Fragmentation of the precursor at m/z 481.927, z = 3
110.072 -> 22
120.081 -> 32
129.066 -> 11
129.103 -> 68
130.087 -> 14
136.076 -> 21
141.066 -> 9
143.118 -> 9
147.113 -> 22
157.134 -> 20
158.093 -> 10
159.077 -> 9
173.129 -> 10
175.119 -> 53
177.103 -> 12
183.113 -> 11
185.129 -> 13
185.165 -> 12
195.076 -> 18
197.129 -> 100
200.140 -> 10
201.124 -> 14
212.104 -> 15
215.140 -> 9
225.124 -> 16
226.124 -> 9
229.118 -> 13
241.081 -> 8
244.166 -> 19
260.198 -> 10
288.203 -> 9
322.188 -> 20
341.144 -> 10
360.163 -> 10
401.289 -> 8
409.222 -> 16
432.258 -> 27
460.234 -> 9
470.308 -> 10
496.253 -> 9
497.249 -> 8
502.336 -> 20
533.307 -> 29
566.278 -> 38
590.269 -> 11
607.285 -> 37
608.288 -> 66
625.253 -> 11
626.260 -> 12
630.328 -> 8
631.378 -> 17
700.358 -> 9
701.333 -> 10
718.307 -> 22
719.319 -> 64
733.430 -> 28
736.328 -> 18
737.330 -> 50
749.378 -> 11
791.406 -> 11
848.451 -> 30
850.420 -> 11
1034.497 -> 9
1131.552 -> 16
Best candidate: IAKPGADC(cam)ETLIR
ID confidence: confident, 99%
PTMs: carbamidomethylation on C8; Molecular formula: C61H106N18O20S; Theoretical neutral mass: 1442.7551 Da; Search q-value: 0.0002; Measured neutral mass: 1442.759 Da; Order not shown by the fragments: I1-A2, G5-D7
Fragment matches: 197.129 -> b4-17^2; 175.119 -> y1; 566.278 -> y10^2; 157.134 -> a2; 502.336 -> y4; 631.378 -> y5; 1131.552 -> y10; 185.129 -> b2; 791.406 -> y6; 341.144 -> int(PGAD); 158.093 -> y1-17; 1034.497 -> y9; 288.203 -> y2; 401.289 -> y3; 630.328 -> y11^2

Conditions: Proteins were subjected to digestion with trypsin. Precursors were fragmented using HCD; instrument: Orbitrap Fusion Lumos.